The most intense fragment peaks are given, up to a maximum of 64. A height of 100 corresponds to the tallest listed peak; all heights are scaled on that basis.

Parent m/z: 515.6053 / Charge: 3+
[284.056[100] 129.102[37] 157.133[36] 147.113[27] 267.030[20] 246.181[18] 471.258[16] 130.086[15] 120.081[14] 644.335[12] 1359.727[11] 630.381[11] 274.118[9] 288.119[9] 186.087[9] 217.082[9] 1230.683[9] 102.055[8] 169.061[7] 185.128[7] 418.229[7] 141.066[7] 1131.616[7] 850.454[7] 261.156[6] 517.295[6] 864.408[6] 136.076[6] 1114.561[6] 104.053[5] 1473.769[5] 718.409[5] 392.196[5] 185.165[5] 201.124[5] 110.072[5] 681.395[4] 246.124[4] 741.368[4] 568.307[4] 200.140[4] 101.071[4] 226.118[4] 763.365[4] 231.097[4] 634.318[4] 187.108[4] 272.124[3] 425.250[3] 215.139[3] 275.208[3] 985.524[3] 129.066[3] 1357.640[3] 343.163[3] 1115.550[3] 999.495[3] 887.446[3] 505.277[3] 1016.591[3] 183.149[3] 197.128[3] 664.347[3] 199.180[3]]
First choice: ANEVDRMVLVGDVK
Confidence in the match: probable
Mods: none; Theoretical neutral mass: 1543.8028 Da; Mass error: -5.7 ppm; Explained intensity: 34%; Cleavages seen: 11 of 13; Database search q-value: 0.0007; Precursor neutral mass: 1543.794 Da; Order not shown by the fragments: M7-V8, G11-D12
Interpreted peaks: 102.055 [imm E] | 104.053 [imm M] | 129.102 [y1-H2O] | 130.086 [y1-NH3] | 147.113 [y1] | 169.061 [b2-NH3] | 186.087 [b2] | 246.181 [y2] | 272.124 [VGD internal] | 343.163 [b6^2] | 418.229 [y4] | 517.295 [y5] | 630.381 [y6] | 1016.591 [y9] | 1131.616 [y10] | 1230.683 [y11] | 1359.727 [y12] | 1473.769 [y13]

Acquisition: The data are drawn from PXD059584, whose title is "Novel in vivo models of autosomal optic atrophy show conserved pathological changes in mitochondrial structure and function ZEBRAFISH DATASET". Sample origin: Danio rerio. Sample details: material: larval heads. The proteins had been digested by trypsin. Measurements were performed with Q Exactive as the instrument. The software merged each recognised isotope cluster into one peak at charge 1.